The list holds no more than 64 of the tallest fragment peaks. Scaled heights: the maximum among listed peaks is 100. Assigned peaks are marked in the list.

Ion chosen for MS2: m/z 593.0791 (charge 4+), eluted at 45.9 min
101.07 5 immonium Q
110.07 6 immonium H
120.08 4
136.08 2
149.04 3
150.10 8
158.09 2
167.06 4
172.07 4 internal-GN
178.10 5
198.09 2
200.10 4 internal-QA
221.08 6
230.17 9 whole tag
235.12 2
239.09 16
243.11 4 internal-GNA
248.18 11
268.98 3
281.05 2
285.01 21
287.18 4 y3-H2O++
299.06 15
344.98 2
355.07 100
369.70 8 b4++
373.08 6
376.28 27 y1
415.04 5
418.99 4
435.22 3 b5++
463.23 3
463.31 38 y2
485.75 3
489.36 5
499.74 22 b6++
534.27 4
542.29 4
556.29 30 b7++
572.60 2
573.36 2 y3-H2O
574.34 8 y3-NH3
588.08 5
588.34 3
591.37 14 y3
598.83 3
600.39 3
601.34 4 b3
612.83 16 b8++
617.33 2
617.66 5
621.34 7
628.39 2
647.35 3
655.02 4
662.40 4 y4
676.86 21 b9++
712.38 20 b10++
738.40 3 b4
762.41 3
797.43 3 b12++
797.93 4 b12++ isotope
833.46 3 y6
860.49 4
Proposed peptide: [+229.1629]-LEEHMELLQALGNAQSK[+229.1629] (prob. 0.99)
PTMs: a TMT 6/10/11-plex tag on the N-terminus and a TMT 6/10/11-plex tag on K17 | Monoisotopic mass: 2368.2826 Da | Mass error: +2.0 ppm | Matched intensity: 48% | Protein's organism: Oceanidesulfovibrio marinus | Measured neutral mass: 2368.287 Da | Residues the ladder does not order: L1-E3

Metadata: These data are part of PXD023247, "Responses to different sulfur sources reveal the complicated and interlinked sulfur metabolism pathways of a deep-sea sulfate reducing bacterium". Organism of origin: Oceanidesulfovibrio marinus. The sample: run type: fraction series; strain: CS1; material: cells. Digestion enzyme: trypsin. Fragment spectra were generated by HCD and measured on Q Exactive Plus.